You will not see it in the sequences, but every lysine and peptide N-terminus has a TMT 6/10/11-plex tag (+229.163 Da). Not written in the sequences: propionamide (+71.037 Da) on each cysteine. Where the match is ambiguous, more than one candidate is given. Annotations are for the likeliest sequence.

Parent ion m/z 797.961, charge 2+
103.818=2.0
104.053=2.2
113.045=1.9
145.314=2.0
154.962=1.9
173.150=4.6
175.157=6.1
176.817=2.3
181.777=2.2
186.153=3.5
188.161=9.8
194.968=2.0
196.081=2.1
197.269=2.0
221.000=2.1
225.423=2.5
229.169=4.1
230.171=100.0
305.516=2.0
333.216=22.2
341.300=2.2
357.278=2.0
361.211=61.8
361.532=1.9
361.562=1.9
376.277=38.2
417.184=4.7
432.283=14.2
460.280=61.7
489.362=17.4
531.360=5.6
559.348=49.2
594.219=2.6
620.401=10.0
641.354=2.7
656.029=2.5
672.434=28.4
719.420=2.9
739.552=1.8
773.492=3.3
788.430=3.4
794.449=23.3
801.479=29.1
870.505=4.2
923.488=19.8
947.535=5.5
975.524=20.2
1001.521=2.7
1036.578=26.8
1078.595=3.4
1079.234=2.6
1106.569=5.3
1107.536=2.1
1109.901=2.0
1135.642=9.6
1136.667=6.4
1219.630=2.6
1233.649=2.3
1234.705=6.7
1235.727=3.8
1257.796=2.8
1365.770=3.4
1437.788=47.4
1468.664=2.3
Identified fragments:
immonium M: 104.053
intact tag: 230.171
a1: 333.216
b1: 361.211
y1: 376.277
LEC internal: 417.184
a2: 432.283
b2: 460.280
y2: 489.362
a3: 531.360
b3: 559.348
y3: 620.401
b4: 672.434
y4: 794.449
b5: 801.479
y5: 923.488
b6: 975.524
y6: 1036.578
b7: 1106.569
y7: 1135.642
y8: 1234.705
Proposed sequence: MVVLECMLK (prob. 99%)
Modified residues: only the fixed ones
Formula: C65[13C]8H129N13[15N]2O17S3
Theoretical neutral mass: 1593.9062 Da
Bond coverage: 8 of 8
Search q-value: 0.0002
Source protein: Sprouty-related, EVH1 domain-containing protein 1 (Spred1, Q924S8)
Protein positions: 69-77
Observed mass: 1593.907 Da

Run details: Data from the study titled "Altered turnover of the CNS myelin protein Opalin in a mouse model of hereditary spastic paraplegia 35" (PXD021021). This sample is of Mus musculus origin. Sample details: material: brain myelin; mixed conditions: wild type and FA2H knockout at 6, 13 and 17 months. For digestion, trypsin was used. Analysis was carried out on LTQ Orbitrap Velos. The software merged each recognised isotope cluster into one peak at charge 1.